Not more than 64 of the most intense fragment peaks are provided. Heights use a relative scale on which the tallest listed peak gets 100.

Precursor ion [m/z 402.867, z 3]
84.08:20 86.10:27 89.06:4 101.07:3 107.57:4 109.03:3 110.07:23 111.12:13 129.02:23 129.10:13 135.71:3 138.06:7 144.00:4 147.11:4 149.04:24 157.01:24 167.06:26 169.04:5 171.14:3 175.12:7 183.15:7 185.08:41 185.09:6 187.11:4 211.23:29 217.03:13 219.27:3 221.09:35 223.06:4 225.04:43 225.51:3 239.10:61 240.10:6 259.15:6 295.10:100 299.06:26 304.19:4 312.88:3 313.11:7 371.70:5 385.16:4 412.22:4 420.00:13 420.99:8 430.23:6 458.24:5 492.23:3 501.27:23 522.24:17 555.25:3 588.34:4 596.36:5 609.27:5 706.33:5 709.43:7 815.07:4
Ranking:
1. KAETAPSPMM[Oxidation]K (uncertain, 45%)
2. KAETAPSPM[Oxidation]MK (uncertain, 45%)
From protein: Small ribosomal subunit protein bS6 (rpsF, Q0K9E5); Protein's organism: Cupriavidus necator; Precursor neutral mass: 1205.579 Da
Ions assigned for the first candidate:
| m/z | ion |
|---|---|
| 147.11 | y1+ |
| 522.24 | y4+ |
| 609.27 | y5+ |
| 706.33 | y6+ |
| 430.23 | b4+ |
| 501.27 | b5+ |
| 129.10 | y1-H2O+ |
| 458.24 | y4-CH4SO+ |
| 412.22 | b4-H2O+ |
| 84.08 | K-NH3 immonium |

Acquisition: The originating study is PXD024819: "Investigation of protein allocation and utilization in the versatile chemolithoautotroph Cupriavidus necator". The sample was obtained from Cupriavidus necator H16. The sample: strain: H16 (DSM 428); genome: GCA_000009285.2; material: whole cells; setting: chemostat steady state; medium: minimal medium, ammonium limitation (fructose carbon source); dilution rate: 0.20 per hour. Enzyme used for proteolysis: trypsin. How were the spectra acquired? On Q Exactive HF, using HCD.